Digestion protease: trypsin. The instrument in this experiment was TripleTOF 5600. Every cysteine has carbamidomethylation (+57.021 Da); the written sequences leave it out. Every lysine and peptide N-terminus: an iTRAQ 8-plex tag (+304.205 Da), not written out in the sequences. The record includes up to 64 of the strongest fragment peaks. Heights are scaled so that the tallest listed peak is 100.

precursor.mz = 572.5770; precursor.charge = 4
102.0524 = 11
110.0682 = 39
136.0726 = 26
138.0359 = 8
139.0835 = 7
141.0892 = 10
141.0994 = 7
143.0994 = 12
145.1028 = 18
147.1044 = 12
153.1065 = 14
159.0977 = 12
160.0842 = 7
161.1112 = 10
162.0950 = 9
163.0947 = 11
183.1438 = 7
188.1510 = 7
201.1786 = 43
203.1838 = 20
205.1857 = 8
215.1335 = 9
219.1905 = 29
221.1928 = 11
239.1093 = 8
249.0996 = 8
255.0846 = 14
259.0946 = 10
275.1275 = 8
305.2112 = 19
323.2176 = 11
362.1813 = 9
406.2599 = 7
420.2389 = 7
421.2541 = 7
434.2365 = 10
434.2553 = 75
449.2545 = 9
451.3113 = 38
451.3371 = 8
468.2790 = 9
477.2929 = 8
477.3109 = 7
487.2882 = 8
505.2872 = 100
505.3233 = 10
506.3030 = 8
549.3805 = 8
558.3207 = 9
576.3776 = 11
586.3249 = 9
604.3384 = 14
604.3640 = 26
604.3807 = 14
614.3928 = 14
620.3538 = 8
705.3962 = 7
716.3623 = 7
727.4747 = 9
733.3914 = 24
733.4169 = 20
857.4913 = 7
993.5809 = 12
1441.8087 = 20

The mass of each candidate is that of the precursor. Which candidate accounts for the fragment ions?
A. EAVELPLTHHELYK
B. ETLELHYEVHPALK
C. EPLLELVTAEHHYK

A: EAVELPLTHHELYK.

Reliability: almost certain
Ion assignments: 305.2112 -> intact tag, 406.2599 -> a1, 420.2389 -> y4-NH3 2+, 434.2553 -> b1, 451.3113 -> y1, 477.2929 -> a2, 487.2882 -> b2-H2O, 505.2872 -> b2, 604.3640 -> b3, 614.3928 -> y2, 727.4747 -> y3, 733.3914 -> b4, 993.5809 -> y5, 1441.8087 -> y9